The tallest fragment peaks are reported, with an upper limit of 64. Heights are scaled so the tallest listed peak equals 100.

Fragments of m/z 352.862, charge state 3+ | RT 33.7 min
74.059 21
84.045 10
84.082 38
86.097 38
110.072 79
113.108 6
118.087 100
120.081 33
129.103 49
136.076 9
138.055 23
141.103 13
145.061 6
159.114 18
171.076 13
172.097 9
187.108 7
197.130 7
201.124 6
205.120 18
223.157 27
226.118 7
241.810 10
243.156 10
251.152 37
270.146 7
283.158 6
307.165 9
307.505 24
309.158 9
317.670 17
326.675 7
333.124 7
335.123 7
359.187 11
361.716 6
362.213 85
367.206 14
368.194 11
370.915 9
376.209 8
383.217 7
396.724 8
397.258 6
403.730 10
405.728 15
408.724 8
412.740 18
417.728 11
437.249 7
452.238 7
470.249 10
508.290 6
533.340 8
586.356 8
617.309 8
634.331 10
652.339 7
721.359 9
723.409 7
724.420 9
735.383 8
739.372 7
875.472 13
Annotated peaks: 118.09 y1 | 110.07 immonium H | 86.10 immonium L/I | 84.08 immonium K-NH3 | 251.15 b2 | 223.16 a2 | 74.06 immonium T | 205.12 y2 | 317.67 b6-H2O++ | 367.21 b7-H2O++ | 417.73 b8-H2O++ | 634.33 b6-H2O | 470.25 b9++ | 84.05 immonium E-H2O | 376.21 b7++ | 326.68 b6++ | 652.34 b6 | 187.11 y2-H2O | 201.12 internal-VT | 283.16 b5++ | 145.06 internal-GS | 508.29 b4
Proposed peptide: HLKEGSVTSV
Estimated probability: 0.99
Modified residues: none | Formula: C45H77N13O16 | Share of listed intensity explained: 47% | Bond coverage: 7 of 9 | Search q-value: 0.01 | Protein match: Aminoacylase-1 (ACY1, Q03154) | Position in protein: 242-251 | Species: Homo sapiens

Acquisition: Sample origin: Homo sapiens. The sample: extract: MHC class I immunoprecipitated peptides. Was there a digestion step? No, the peptides were measured without protease treatment. Source instrument: orbitrap.